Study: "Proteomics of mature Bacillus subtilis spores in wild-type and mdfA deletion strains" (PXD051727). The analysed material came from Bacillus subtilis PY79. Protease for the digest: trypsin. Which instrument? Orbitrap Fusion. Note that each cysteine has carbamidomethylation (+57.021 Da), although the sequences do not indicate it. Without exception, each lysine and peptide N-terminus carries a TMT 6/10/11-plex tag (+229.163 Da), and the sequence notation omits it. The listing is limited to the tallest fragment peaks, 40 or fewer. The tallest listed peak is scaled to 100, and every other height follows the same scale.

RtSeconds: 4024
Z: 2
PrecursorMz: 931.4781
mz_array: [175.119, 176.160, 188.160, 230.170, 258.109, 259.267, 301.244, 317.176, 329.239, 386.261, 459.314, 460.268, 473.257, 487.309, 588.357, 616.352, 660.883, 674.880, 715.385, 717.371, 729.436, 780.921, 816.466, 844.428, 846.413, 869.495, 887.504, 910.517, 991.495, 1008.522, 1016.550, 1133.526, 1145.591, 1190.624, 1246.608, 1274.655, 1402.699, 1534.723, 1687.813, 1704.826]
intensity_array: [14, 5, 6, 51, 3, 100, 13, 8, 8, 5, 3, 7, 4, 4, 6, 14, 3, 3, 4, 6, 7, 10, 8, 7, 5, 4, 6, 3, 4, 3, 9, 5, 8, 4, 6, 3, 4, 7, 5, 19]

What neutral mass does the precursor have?
1860.942 Da [(m/z − 1.00728) × 2].

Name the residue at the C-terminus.
R = arginine.

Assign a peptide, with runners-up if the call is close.
- VGTELSAEEQEWVR [99%]

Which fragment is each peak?
175.119 [y(1)], 230.170 [intact tag], 301.244 [a(1)], 329.239 [b(1)], 386.261 [b(2)], 459.314 [a(3)], 460.268 [y(3)], 487.309 [b(3)], 588.357 [a(4)], 616.352 [b(4)], 717.371 [y(5)], 729.436 [b(5)], 816.466 [b(6)], 846.413 [y(6)], 869.495 [b(7)-18], 887.504 [b(7)], 1016.550 [b(8)], 1133.526 [y(9)], 1145.591 [b(9)], 1246.608 [y(10)], 1402.699 [b(11)]

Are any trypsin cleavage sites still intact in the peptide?
None present.